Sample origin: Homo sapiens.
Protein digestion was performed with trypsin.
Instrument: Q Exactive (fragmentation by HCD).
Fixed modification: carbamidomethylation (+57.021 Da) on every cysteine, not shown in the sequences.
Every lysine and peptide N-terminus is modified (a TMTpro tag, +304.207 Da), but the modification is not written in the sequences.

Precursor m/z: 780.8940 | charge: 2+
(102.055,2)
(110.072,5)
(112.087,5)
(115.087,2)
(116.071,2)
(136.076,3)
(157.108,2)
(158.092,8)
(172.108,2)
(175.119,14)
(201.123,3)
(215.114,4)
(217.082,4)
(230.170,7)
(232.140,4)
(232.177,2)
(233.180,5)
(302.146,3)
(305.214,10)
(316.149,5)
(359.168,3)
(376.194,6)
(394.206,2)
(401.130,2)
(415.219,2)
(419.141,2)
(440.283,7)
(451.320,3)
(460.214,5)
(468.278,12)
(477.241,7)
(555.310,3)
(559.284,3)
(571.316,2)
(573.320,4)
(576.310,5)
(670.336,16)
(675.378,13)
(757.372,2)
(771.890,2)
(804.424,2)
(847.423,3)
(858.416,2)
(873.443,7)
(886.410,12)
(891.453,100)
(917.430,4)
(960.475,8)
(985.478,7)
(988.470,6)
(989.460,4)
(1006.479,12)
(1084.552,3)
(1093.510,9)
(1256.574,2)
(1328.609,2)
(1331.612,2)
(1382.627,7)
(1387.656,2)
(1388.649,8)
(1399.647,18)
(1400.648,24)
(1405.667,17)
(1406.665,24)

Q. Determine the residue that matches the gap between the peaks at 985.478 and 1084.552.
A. Subtraction gives 99.074, which matches the residue mass of valine (V) (99.068).

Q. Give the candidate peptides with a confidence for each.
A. YSN[+0.9840]SEVVTGSGR, 0.99

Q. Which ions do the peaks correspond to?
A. 175.119 = y1 | 232.140 = y2 | 376.194 = y4 | 477.241 = y5 | 576.310 = y6 | 675.378 = y7 | 804.424 = y8 | 891.453 = y9 | 1006.479 = y10 | 1093.510 = y11 | 468.278 = b1 | 555.310 = b2 | 670.336 = b3 | 757.372 = b4 | 886.410 = b5 | 985.478 = b6 | 1084.552 = b7 | 157.108 = y1-H2O | 158.092 = y1-NH3 | 215.114 = y2-NH3 | 302.146 = y3-NH3 | 359.168 = y4-NH3 | 460.214 = y5-NH3 | 559.284 = y6-NH3 | 873.443 = y9-H2O | 988.470 = y10-H2O | 989.460 = y10-NH3 | 440.283 = a1 | 858.416 = a5 | 771.890 = precursor-H2O²⁺ | 201.123 = int(VT) | 217.082 = int(SE) | 316.149 = int(SEV) | 415.219 = int(SEVV) | 419.141 = int(SN[+0.9840]SE) | 102.055 = imm(E) | 112.087 = imm(R-NH3) | 136.076 = imm(Y) | 305.214 = intact tag

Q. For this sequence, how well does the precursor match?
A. -1.1 ppm, based on a calculated m/z of 780.8949.

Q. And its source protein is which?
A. Cytoplasmic FMR1-interacting protein 1 (CYFIP1, Q7L576), residues 366 to 377.

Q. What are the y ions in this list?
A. y1, y2, y4, y5, y6, y7, y8, y9, y10 and y11.

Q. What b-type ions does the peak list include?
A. b1, b2, b3, b4, b5, b6 and b7.